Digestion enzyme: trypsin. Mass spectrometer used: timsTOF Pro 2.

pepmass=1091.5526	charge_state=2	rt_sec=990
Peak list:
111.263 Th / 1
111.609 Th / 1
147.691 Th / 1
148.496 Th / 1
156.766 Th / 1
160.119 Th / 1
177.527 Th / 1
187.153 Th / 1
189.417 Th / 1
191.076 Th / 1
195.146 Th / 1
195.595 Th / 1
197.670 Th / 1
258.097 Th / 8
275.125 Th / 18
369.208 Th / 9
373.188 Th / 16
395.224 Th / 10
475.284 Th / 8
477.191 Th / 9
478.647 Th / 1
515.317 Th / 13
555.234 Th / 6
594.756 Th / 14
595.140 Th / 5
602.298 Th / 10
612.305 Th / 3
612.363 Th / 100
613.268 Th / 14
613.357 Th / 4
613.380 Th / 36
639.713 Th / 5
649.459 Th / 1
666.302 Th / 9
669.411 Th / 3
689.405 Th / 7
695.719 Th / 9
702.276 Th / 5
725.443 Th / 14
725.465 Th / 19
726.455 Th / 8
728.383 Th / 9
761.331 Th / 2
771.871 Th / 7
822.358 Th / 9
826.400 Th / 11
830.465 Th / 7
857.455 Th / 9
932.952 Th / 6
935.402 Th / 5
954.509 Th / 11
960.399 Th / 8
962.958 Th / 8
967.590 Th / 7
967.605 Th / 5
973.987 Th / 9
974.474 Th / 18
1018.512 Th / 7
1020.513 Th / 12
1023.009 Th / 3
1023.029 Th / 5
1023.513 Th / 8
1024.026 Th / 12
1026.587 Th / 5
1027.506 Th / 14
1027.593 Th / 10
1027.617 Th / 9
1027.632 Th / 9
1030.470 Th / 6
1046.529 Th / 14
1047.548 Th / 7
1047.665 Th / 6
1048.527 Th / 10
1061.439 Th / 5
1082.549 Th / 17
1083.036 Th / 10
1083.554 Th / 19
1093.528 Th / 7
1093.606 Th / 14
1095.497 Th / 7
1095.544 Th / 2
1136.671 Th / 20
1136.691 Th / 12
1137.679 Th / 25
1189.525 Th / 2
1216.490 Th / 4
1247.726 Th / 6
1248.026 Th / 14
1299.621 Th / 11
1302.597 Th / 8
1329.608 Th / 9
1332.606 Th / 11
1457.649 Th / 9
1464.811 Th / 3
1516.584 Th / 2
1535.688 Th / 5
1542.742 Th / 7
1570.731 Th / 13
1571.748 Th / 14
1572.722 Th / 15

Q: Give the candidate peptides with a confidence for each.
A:
#1 HHSDGSVSQSGHLQLPPVTAK, near certain

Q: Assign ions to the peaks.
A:
612.363	y6
725.465	y7
974.474	b19-17(2+)
275.125	b2
1082.549	precursor-18(2+)
1571.748	b15+i
1570.731	b15
515.317	y5
954.509	y19(2+)
1083.036	precursor-17(2+)
973.987	b19-18(2+)
1457.649	b14
477.191	b4
1329.608	b13
1018.512	b20(2+)
1542.742	a15
1247.726	y12
1023.029	y20(2+)
1061.439	b11-18
935.402	b9
1216.490	b12

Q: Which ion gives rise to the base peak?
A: That's y6 at m/z 612.363, in other words the last 6 residues (PPVTAK), charge 1+.

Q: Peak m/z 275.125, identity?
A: What appears at m/z 275.125 is b2, namely the first 2 residues (HH), charge 1+.

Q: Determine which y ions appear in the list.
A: y5, y6, y7, y12, y19 and y20.